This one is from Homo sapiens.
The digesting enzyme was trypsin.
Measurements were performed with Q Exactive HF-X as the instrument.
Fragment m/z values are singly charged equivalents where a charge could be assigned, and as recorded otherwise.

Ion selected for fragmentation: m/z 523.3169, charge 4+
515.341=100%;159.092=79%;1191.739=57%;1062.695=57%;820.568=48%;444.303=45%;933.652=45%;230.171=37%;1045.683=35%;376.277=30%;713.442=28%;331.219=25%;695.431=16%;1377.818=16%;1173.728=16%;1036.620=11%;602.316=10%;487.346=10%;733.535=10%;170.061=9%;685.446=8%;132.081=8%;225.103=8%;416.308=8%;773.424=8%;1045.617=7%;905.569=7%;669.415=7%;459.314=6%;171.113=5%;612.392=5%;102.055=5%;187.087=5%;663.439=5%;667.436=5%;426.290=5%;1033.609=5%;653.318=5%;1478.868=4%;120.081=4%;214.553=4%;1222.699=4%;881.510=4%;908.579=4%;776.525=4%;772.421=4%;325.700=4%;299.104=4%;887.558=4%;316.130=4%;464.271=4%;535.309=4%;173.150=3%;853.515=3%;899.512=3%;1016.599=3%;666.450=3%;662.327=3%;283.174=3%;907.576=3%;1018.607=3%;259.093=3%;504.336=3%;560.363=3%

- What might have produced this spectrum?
  1. [+229.1629]-TLAPTWEELSK[+229.1629]K[+229.1629], 0.99

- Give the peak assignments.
  102.055 imm. E
159.092 imm. W
230.171 cleaved tag
259.093 internal-EE
316.130 internal-WE
331.219 b1
376.277 y1
416.308 a2
426.290 b2-H2O
444.303 b2
487.346 a3
515.341 b3
612.392 b4
685.446 a5
695.431 b5-H2O
713.442 b5
733.535 y2
820.568 y3
881.510 b6-H2O
933.652 y4
1062.695 y5
1173.728 y6-H2O
1191.739 y6
1377.818 y7
1478.868 y8

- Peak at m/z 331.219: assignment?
  m/z 331.219 is assigned as b1, that is, the first residue (T), charge 1+.

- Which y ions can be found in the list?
  y1, y2, y3, y4, y5, y6, y7 and y8.